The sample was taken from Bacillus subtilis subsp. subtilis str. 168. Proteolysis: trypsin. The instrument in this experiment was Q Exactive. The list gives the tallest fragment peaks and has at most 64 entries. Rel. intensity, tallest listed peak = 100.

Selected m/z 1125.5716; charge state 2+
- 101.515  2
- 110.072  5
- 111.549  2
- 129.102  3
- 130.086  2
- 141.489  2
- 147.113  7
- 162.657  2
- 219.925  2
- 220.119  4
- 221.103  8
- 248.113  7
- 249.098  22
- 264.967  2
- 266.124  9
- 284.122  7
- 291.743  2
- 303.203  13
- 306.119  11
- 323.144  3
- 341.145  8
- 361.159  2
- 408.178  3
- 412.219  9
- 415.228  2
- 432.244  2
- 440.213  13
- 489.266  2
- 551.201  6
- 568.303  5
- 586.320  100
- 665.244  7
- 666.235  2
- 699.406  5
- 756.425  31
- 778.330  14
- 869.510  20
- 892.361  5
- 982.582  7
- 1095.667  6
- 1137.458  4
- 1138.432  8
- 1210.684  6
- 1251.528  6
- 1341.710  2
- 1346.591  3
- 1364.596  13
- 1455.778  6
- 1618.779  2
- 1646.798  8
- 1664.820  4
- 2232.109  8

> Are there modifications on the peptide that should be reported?
No, there is none to report.

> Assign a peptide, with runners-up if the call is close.
QHGMNNINMDLIIGLPGEGVK - 99%

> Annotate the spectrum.
- imm. H, 110.072
- y1-H2O, 129.102
- y1-NH3, 130.086
- y1, 147.113
- b2-H2O, 248.113
- b2-NH3, 249.098
- b2, 266.124
- int. PGE, 284.122
- y3, 303.203
- b3-NH3, 306.119
- b3, 323.144
- int. PGEG, 341.145
- y4, 432.244
- int. PGEGV, 440.213
- y5, 489.266
- b5-NH3, 551.201
- y6-H2O, 568.303
- y6, 586.320
- b6-NH3, 665.244
- y7, 699.406
- y8, 756.425
- b7-NH3, 778.330
- y9, 869.510
- b8-NH3, 892.361
- y10, 982.582
- y11, 1095.667
- b10-H2O, 1137.458
- b10-NH3, 1138.432
- y12, 1210.684
- b11-NH3, 1251.528
- b12-NH3, 1364.596
- y14, 1455.778
- b15-H2O, 1646.798
- b15, 1664.820

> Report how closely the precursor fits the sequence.
The calculated m/z is 1125.5721, so the error is -0.4 ppm.

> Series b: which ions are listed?
b2, b3 and b15.

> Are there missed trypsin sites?
Missed cleavages: none.

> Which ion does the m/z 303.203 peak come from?
The signal at m/z 303.203 is annotated y3: the last 3 residues (GVK), charge 1+.